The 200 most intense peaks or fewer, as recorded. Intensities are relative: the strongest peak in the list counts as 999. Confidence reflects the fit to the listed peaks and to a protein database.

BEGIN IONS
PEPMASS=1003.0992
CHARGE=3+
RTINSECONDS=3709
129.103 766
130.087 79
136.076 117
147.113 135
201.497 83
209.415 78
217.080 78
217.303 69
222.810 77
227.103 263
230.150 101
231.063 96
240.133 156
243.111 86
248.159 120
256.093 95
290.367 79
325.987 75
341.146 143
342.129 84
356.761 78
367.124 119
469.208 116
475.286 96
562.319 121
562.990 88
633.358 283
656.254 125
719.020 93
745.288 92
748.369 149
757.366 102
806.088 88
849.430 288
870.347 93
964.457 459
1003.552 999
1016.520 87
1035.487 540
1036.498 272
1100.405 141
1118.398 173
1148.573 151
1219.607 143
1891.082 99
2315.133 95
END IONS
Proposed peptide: EDEKGDDVDDPEN[Deamidated]QNSALADTDASGGLTK
Est. probability: 35%
Other contenders: EDEKGDDVDDPENQN[Deamidated]SALADTDASGGLTK 25%; EDEKGDDVDDPENQ[Deamidated]NSALADTDASGGLTK 20%; EDEKGDDVDDPENQNSALADTDASGGLTK isolated at M+1 10%
Measured neutral mass: 3006.276 Da
Peak identities for the leading candidate:
| m/z | ion |
|---|---|
| 129.103 | y1-H2O |
| 1035.487 | y11 |
| 964.457 | y10 |
| 849.430 | y9 |
| 633.358 | y7 |
| 1036.498 | y11 iso1 |
| 227.103 | internal PE |
| 1118.398 | b10 |
| 1148.573 | y12 |
| 748.369 | y8 |
| 1219.607 | y13 |
| 1100.405 | b10-H2O |
| 147.113 | y1 |
| 656.254 | b6-H2O |
| 562.319 | y6 |
| 248.159 | y2 |
| 230.150 | y2-H2O |
| 475.286 | y5 |
| 870.347 | b8-H2O |
| 342.129 | internal DPE |
| 130.087 | y1-NH3 |
| 217.080 | a2 |

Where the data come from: organism=Homo sapiens. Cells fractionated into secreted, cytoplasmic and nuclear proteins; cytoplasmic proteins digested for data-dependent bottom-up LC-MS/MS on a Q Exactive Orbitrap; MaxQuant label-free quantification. Experimental condition: strain: HUVEC (primary human umbilical vein endothelial cells); material: endothelial cells; extract: cytoplasmic protein fraction; treatment: untreated control; method: Q Exactive, data-dependent acquisition, label-free. Proteins were cut into peptides with trypsin. Peptide fragmentation: HCD.